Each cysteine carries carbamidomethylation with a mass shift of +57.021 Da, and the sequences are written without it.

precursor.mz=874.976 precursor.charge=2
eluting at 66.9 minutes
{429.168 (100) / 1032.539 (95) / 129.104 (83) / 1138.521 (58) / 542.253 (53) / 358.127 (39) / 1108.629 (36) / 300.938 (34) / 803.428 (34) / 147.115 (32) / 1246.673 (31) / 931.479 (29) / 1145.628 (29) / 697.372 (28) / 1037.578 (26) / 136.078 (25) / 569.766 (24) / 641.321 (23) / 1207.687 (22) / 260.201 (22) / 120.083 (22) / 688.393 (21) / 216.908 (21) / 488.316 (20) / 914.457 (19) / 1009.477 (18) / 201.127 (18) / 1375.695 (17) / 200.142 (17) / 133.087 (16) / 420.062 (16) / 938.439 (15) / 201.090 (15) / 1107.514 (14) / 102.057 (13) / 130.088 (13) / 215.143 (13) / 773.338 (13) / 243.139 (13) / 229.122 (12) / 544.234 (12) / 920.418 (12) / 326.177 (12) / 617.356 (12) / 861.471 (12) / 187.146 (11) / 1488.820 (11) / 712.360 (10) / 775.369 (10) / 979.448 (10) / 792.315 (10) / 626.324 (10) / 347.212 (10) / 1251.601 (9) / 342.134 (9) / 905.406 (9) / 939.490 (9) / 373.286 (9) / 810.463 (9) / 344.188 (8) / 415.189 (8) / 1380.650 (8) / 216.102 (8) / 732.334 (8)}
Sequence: [Formyl]-DVDALVANLIAHDQVK
Estimated confidence: fairly confident, 90%
Modifications: formylation on the N-terminus; Chemical formula: C76H125N21O26; Calculated mass: 1747.9105 Da; Bond coverage: 10 of 15; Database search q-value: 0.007; Precursor neutral mass: 1747.937 Da; Order not fixed by the main ion series: D1-D3, N8-L9, H12-D13, Q14-V15
Peak identities:
* 129.104 = y1-H2O
* 130.088 = y1-NH3
* 147.115 = y1
* 358.127 = b3
* 429.168 = b4
* 542.253 = b5
* 626.324 = y5
* 641.321 = b6
* 697.372 = y6
* 712.360 = b7
* 810.463 = y7
* 939.490 = b9
* 1037.578 = y9
* 1108.629 = y10
* 1207.687 = y11
* 1375.695 = b13
* 1488.820 = y14-H2O

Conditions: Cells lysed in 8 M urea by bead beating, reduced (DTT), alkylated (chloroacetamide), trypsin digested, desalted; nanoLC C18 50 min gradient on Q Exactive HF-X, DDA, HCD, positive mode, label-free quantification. Experimental condition: material: bacterial cells; medium: meat simulation medium; time: exponential growth phase. Enzyme: trypsin. Acquired on Q Exactive HF-X with HCD.